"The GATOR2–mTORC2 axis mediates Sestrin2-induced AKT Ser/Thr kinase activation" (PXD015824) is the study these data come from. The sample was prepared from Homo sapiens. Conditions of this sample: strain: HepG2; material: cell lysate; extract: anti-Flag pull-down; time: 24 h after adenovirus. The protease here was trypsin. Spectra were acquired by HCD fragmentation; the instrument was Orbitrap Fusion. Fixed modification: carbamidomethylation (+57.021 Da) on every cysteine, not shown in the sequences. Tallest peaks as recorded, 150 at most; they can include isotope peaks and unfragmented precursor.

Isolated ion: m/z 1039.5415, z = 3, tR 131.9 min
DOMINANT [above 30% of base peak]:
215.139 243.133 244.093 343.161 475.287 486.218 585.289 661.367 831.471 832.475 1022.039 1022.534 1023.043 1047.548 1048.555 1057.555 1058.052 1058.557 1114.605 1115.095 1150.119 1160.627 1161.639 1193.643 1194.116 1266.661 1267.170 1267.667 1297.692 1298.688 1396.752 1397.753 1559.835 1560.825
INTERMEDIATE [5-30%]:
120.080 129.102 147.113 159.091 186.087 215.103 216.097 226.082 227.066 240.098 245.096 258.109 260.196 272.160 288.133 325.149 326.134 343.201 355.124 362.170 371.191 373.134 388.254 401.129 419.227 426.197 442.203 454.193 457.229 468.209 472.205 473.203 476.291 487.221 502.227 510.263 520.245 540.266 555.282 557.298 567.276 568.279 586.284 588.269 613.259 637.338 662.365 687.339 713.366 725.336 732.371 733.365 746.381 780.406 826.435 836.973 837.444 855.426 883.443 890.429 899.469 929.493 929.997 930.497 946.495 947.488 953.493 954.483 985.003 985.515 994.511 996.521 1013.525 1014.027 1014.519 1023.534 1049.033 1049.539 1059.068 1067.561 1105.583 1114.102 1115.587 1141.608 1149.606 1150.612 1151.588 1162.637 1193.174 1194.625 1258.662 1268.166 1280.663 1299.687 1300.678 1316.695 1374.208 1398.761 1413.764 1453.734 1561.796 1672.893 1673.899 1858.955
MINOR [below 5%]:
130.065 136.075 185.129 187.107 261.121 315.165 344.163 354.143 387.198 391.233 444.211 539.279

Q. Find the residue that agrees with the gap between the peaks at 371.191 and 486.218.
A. The spacing of 115.027 matches aspartate (D), whose residue mass is 115.027.

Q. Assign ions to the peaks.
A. 120.080 (F immonium), 129.102 (y1-H2O), 136.075 (Y immonium), 147.113 (y1), 159.091 (W immonium), 185.129 (internal AL), 186.087 (internal GQ), 187.107 (internal DV-CO), 215.103 (internal DV), 215.139 (a2), 216.097 (internal SQ), 240.098 (internal EQ-H2O), 243.133 (b2), 244.093 (internal QD), 245.096 (internal QD 13C), 258.109 (internal EQ), 260.196 (y2), 272.160 (internal SAL), 343.161 (internal QDV), 343.201 (a3), 344.163 (internal QDV 13C), 355.124 (internal EQD-H2O), 362.170 (internal DVF), 371.191 (b3), 373.134 (internal EQD), 388.254 (y3), 419.227 (internal FSAL), 468.209 (b4-H2O), 472.205 (internal EQDV), 475.287 (y4), 476.291 (y4 13C), 486.218 (b4), 487.221 (b4 13C), 567.276 (b5-H2O), 568.279 (b5-H2O 13C), 585.289 (b5), 661.367 (y5), 662.365 (y5 13C), 780.406 (y13(2+)), 831.471 (y7), 832.475 (y7 13C), 890.429 (b8), 929.493 (y16(2+)), 929.997 (y16(2+) 13C), 930.497 (y16(2+) 13C2), 946.495 (y8), 985.003 (y17-NH3(2+)), 1013.525 (y18-NH3(2+)), 1014.027 (y18-NH3(2+) 13C), 1022.039 (y18(2+)), 1022.534 (y18(2+) 13C), 1023.043 (y18(2+) 13C2), 1047.548 (y9), 1048.555 (y9 13C), 1049.033 (y19-NH3(2+)), 1057.555 (y19(2+)), 1058.052 (y19(2+) 13C), 1058.557 (y19(2+) 13C2), 1059.068 (y19(2+) 13C3), 1105.583 (y20-NH3(2+)), 1114.102 (y20(2+)), 1114.605 (y20(2+) 13C), 1149.606 (y21(2+)), 1160.627 (y10), 1161.639 (y10 13C), 1162.637 (y10 13C2), 1266.661 (y23(2+)), 1267.170 (y23(2+) 13C), 1267.667 (y23(2+) 13C2), 1268.166 (y23(2+) 13C3), 1280.663 (y11-NH3), 1297.692 (y11), 1298.688 (y11 13C), 1299.687 (y11 13C2), 1396.752 (y12), 1397.753 (y12 13C), 1398.761 (y12 13C2), 1559.835 (y13), 1672.893 (y14), 1673.899 (y14 13C)

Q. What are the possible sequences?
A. LEQDVFSALAGQGQIYVHLTDGIWSQIK [0.99]

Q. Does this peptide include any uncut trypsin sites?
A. None were missed.

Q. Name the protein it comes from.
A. Mannose-1-phosphate guanylyltransferase regulatory subunit alpha (GMPPA, Q96IJ6), residues 222 to 249.

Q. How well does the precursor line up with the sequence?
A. The calculated m/z comes out at 1039.5399, for an error of +1.5 ppm.

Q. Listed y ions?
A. y1, y2, y3, y4, y5, y7, y8, y9, y10, y11, y12, y13, y14, y16, y18, y19, y20, y21 and y23.